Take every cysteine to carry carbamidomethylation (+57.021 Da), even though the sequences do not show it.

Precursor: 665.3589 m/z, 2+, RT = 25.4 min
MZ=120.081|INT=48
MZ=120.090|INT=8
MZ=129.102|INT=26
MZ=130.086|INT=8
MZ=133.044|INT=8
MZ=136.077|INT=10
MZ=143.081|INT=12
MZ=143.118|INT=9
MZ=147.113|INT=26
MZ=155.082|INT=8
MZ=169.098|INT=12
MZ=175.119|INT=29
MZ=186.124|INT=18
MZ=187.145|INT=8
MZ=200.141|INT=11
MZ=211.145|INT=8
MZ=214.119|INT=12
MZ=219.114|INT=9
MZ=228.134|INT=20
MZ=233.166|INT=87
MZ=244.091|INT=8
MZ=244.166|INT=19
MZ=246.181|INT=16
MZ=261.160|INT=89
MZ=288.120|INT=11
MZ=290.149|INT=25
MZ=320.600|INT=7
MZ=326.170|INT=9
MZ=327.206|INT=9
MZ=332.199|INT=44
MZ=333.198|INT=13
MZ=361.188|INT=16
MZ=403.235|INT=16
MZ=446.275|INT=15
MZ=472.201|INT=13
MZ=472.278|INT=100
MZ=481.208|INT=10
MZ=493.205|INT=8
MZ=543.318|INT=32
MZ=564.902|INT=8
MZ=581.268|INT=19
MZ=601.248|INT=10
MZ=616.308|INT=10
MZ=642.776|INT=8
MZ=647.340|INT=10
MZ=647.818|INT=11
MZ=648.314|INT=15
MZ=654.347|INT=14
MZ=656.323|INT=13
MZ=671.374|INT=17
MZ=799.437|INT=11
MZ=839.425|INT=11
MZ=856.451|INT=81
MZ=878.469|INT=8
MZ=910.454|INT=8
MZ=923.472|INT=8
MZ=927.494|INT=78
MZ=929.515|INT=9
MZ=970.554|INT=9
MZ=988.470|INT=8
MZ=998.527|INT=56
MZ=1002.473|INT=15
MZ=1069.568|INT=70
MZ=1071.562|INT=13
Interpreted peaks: y1 +K 147.113, y2 +V 246.181, y4 +PE 472.278, y5 +A 543.318, y6 +Q 671.374, y7 +Q 799.437, y8 +G 856.451, y9 +A 927.494, y10 +A 998.527, y11 +A 1069.568, b2 +LF 261.160, b3 +A 332.199, b4 +A 403.235, y1-H2O 129.102, y1-NH3 130.086, y6-NH3 654.347, y8-NH3 839.425, y9-NH3 910.454, a2 233.166, AA internal 143.081, AP internal 169.098, AAA internal 214.119, FA internal 219.114, FAA internal 290.149, PEV internal 326.170, FAAA internal 361.188, imm. F 120.081
Proposed peptides:
- LFAAAGQQAPEVK	99%
PTMs: none
Molecular formula: C60H96N16O18
Monoisotopic mass: 1328.7089 Da
Matched intensity: 69%
Backbone bonds with an ion: 10 of 12
Residues whose order the peaks leave open: L1-F2, P10-E11

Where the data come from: Peptides were generated by digestion with trypsin. Acquisition: HCD on LTQ Orbitrap Elite.